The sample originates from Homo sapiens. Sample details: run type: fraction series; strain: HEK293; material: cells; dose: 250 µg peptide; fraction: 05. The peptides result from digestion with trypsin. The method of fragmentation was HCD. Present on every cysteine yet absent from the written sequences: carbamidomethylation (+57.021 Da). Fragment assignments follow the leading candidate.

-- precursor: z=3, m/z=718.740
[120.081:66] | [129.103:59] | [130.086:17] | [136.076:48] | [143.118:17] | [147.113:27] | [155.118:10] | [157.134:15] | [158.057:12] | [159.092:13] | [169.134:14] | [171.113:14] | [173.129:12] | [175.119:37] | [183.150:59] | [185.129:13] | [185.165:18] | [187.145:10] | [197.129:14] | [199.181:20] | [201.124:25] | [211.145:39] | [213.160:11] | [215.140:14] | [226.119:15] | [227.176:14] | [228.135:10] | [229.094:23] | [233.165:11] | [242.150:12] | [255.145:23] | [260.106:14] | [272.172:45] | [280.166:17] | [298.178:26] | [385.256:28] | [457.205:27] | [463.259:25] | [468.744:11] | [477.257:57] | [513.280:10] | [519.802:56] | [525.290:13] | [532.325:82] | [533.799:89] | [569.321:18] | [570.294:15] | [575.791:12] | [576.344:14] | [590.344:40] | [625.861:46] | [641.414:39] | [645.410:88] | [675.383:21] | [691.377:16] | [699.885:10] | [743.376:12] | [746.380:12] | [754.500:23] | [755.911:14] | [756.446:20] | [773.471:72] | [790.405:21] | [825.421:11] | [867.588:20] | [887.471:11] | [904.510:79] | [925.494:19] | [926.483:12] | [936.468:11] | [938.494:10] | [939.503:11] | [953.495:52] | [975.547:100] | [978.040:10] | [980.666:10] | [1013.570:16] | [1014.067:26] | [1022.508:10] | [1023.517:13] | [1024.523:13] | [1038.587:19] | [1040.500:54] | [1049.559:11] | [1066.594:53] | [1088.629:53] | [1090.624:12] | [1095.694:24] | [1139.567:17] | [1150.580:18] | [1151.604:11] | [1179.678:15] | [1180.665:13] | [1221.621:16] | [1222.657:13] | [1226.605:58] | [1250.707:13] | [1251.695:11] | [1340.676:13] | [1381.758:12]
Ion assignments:
175.119 → y1+
272.172 → y2+
385.256 → y3+
532.325 → y4+
645.410 → y5+
773.471 → y6+
904.510 → y7+
975.547 → y8+
1088.629 → y9+
978.040 → y16++
1013.570 → y17++
743.376 → b6+
953.495 → b8+
477.257 → b8++
1066.594 → b9+
533.799 → b9++
1179.678 → b10+
590.344 → b10++
1250.707 → b11+
625.861 → b11++
1381.758 → b12+
691.377 → b12++
255.145 → y2-NH3+
756.446 → y6-NH3+
887.471 → y7-NH3+
936.468 → b8-NH3+
468.744 → b8-NH3++
1049.559 → b9-NH3+
525.290 → b9-NH3++
157.134 → int. IA-CO
183.150 → int. PL-CO
185.129 → int. IA
199.181 → int. LI-CO
211.145 → int. PL
227.176 → int. LI
242.150 → int. QI
260.106 → int. MQ
120.081 → imm(F)
1014.067 → y17++ iso1
Top candidate: KAEEREPLIIAMQIFLPR - firm, 99%
PTMs: none | Bonds covered: 13 of 17 | Measured neutral mass: 2153.198 Da | Order taken from the database: E3-E6, P7-L8